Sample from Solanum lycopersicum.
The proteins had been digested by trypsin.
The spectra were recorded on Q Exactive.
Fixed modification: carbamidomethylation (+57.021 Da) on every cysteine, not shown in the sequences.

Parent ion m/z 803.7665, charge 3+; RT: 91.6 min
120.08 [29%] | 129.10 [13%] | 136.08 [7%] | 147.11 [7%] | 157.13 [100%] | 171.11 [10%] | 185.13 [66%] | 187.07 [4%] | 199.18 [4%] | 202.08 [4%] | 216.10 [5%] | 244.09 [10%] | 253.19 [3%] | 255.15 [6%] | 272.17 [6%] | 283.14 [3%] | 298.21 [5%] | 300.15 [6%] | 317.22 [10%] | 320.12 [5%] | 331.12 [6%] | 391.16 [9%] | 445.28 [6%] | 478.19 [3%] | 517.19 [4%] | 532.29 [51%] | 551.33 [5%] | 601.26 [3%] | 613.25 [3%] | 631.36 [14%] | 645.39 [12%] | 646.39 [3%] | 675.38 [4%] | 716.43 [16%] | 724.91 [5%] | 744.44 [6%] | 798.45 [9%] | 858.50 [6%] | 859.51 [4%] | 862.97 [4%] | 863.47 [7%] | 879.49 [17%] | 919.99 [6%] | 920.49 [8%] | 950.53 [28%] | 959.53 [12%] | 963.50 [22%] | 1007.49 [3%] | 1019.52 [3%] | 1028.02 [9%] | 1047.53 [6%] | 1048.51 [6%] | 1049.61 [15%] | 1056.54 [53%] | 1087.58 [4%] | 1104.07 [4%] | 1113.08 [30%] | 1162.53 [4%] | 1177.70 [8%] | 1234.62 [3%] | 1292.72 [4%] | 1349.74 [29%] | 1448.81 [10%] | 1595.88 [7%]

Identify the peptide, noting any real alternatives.
AILGESNEFVGDKVAYALSQGLK, 0.90

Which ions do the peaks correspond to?
120.08 immonium F | 129.10 y1-H2O | 136.08 immonium Y | 147.11 y1 | 157.13 a2 | 171.11 int. LG | 185.13 b2 | 187.07 int. GE | 202.08 int. SN | 216.10 int. SQ | 244.09 int. NE | 298.21 b3 | 300.15 int. LGE | 317.22 y3 | 331.12 int. ESN | 391.16 int. NEF | 445.28 y4 | 478.19 int. SNEF | 645.39 y6 | 675.38 y13(2+) | 716.43 y7 | 724.91 y14(2+) | 798.45 y15(2+) | 862.97 y16(2+) | 863.47 y16(2+) M+1 | 879.49 y8 | 919.99 y17(2+) | 920.49 y17(2+) M+1 | 950.53 y9 | 963.50 y18(2+) | 1019.52 y19-NH3(2+) | 1028.02 y19(2+) | 1047.53 y20-H2O(2+) | 1049.61 y10 | 1056.54 y20(2+) | 1104.07 y21-H2O(2+) | 1113.08 y21(2+) | 1177.70 y11 | 1292.72 y12 | 1349.74 y13 | 1448.81 y14 | 1595.88 y15

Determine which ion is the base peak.
For m/z 157.13, the assignment is a2: the first 2 residues (AI), charge 1+, minus CO.

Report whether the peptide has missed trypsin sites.
Uncut after K13; total 1.